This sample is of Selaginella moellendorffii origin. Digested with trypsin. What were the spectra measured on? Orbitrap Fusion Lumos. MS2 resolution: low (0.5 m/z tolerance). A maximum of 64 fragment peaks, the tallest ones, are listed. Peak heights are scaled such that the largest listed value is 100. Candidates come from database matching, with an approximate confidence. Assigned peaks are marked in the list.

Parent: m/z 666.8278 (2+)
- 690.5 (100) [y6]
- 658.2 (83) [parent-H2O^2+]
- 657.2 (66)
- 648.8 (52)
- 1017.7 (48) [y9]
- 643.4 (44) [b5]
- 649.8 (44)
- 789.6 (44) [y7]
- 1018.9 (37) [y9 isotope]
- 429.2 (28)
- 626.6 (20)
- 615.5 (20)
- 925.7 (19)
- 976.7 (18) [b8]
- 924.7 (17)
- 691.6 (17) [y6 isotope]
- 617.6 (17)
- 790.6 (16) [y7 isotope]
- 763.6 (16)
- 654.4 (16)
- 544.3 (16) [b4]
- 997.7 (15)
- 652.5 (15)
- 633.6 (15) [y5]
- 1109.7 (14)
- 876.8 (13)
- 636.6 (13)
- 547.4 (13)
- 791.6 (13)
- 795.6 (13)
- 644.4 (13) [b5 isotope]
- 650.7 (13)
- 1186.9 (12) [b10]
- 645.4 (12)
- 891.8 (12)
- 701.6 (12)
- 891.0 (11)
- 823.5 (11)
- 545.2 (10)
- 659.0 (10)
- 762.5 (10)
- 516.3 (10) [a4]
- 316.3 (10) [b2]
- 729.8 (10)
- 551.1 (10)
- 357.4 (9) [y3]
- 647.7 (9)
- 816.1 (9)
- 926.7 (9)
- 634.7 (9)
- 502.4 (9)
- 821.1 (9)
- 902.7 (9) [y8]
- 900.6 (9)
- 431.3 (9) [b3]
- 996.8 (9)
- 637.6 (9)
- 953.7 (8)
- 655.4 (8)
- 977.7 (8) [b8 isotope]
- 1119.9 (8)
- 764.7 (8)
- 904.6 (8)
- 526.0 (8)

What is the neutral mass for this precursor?
1331.641 Da [(m/z − 1.00728) × 2].

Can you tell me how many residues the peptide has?
Length: 11 residues.

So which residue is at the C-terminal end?
Residue: lysine (K).

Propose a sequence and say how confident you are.
1) WEDLVGEM(ox)PLK | 98%